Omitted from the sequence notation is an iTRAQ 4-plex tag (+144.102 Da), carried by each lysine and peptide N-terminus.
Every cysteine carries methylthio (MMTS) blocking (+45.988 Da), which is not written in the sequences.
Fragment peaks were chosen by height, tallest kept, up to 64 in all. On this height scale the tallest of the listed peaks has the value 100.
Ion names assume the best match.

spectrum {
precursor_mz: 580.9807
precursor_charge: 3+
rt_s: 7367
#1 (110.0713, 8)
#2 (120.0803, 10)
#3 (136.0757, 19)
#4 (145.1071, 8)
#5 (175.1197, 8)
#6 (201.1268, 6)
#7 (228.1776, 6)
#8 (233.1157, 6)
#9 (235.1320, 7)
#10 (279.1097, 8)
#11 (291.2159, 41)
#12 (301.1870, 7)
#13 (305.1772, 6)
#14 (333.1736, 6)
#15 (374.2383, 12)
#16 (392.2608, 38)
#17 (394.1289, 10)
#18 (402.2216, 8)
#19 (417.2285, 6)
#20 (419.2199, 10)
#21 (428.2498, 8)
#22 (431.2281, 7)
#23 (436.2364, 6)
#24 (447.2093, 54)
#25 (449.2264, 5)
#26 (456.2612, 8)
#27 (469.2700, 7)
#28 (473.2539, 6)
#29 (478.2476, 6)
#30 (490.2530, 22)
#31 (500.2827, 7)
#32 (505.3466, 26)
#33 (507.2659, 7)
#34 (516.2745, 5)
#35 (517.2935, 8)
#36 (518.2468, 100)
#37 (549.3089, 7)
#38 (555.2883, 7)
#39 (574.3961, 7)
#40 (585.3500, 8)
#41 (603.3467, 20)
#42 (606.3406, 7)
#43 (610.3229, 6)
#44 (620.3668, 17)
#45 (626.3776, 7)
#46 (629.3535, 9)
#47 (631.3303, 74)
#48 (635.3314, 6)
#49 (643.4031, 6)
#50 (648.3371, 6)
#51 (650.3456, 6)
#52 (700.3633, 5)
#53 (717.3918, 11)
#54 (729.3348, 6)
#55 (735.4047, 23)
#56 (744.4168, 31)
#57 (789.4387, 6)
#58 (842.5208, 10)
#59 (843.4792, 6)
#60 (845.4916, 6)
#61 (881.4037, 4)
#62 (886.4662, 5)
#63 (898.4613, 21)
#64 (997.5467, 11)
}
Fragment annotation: 136.0757 (imm. Y), 145.1071 (cleaved tag), 291.2159 (y1), 305.1772 (a2), 333.1736 (b2), 392.2608 (y2), 419.2199 (a3), 447.2093 (b3), 490.2530 (a4), 505.3466 (y3), 518.2468 (b4), 603.3467 (y4-NH3), 620.3668 (y4), 631.3303 (b5), 717.3918 (y5-H2O), 735.4047 (y5), 744.4168 (b6), 843.4792 (b7), 898.4613 (y6), 997.5467 (y7)
Putative peptide: GMNALIVYDDLTK 99%
Chemical formula: C72[13C]6H129N17[15N]2O23S
Monoisotopic mass: 1739.9371 Da
Precursor error: -9.7 ppm
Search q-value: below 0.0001
Protein: ATP synthase subunit alpha (atpA, B5ER44)
Residues: 254-266
Stretches of unproven order: G1-M2

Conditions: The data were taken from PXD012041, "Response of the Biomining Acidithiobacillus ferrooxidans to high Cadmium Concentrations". Species sampled: Acidithiobacillus ferrooxidans ATCC 53993. Protein digestion was performed with trypsin. Acquisition was done on TripleTOF 5600.